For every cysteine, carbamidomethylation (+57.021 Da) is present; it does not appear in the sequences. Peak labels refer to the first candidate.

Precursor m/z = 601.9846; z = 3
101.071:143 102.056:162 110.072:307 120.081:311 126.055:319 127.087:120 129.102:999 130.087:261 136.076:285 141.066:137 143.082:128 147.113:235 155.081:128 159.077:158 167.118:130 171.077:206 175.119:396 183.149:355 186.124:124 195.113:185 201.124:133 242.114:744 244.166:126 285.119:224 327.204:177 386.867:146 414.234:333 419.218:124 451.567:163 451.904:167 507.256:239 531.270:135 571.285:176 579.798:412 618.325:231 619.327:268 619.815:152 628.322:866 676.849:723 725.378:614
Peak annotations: {"628.322": "y(12)++", "242.114": "b(3)", "676.849": "y(13)++", "725.378": "y(14)++", "579.798": "y(11)++", "175.119": "y(1)", "507.256": "y(5)", "195.113": "PP internal", "571.285": "y(11)-NH3++", "619.815": "y(12)-NH3++", "531.270": "y(10)++", "167.118": "PP-CO internal", "155.081": "GP internal", "127.087": "GP-CO internal"}
Likeliest peptide: SGPLPPPPPVSRN[+0.9840]GSTSR
Probability: 0.90
Mods: deamidation on N13 | Bonds covered: 8 of 17 | From protein: WAS/WASL-interacting protein family member 1 (WIPF1, O43516) | Protein positions: 376-393 | Organism: Homo sapiens | Neutral mass: 1802.932 Da | Order taken from the database: S1-P3, P9-N13, G14-S17

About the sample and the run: Taxonomy: Homo sapiens. Recorded for this sample: material: peripheral blood mononuclear cells; treatment: inflammatory stimulation; extract: cytoplasmic protein fraction; method: Q Exactive, shotgun LC-MS/MS. The protease used was trypsin. Fragmentation | HCD.